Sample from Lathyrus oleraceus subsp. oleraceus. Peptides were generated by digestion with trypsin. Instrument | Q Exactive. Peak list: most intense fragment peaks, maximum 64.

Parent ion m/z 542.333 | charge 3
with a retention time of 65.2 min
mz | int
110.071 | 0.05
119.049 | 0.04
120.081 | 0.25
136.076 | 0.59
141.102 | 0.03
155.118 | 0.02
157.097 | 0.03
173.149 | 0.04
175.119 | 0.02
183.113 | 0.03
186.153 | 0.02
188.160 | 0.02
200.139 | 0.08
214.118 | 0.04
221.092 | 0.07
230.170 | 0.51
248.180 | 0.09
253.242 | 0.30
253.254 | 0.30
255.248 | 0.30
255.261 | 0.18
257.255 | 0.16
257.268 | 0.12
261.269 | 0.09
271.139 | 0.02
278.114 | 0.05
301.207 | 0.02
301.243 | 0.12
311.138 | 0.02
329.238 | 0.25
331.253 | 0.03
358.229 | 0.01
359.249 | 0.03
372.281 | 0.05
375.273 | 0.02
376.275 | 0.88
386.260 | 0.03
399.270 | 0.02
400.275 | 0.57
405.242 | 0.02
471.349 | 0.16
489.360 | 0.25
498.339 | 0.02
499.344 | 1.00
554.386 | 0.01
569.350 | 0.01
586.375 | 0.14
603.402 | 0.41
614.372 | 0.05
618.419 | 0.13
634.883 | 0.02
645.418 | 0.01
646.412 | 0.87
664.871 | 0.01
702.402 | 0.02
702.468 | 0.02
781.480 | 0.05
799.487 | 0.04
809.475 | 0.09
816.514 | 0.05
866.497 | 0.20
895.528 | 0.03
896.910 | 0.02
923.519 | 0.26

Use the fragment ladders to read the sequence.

The neutral mass is 1623.977 Da for the 3+ precursor at m/z 542.333.

y ladder as read from the C-terminus, with water plus a proton (19.018) as the base:
y1 376.275: +357.257 = K(+229.16)
y2 489.360: +113.085 = L/I
y3 603.402: +114.042 = N
y4 702.468: +99.066 = V
y 816.514: +114.046 = possibly N, or G + G
Remaining mass between the last y ion and MH+: 808.47 = a stretch of undetermined residues

For the b series, read from the N-terminus and start from a proton (1.007):
b1 329.238: +328.231 = V with the terminal +229.16
b2 400.275: +71.037 = A
b3 499.344: +99.069 = V
b4 646.412: +147.068 = F
b5 809.475: +163.063 = Y
b6 866.497: +57.022 = G
b7 923.519: +57.022 = G

Record: peptide [+229.1629]-VAVFYGGVNIK[+229.1629], matched; mass 1623.975 Da, calculated. Note that the steps do not separate L from I.

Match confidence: 99%
Fragment assignments:
- b3+, 499.344
- y1+, 376.275
- b4+, 646.412
- Imm-Y, 136.076
- b2+, 400.275
- whole tag, 230.170
- y3+, 603.402
- b7+, 923.519
- Imm-F, 120.081
- y2+, 489.360
- b1+, 329.238
- b6+, 866.497
- a3+, 471.349
- y3-NH3+, 586.375
- a4+, 618.419
- a1+, 301.243
- b5+, 809.475
- YG internal, 221.092
- a5+, 781.480
- a2+, 372.281
- YGG internal, 278.114
- y6+, 816.514
- y6-NH3+, 799.487
- VN internal, 214.118
- a7+, 895.528
- GV internal, 157.097
- y1-NH3+, 359.249
- y4+, 702.468
- GVN internal, 271.139
- FY internal, 311.138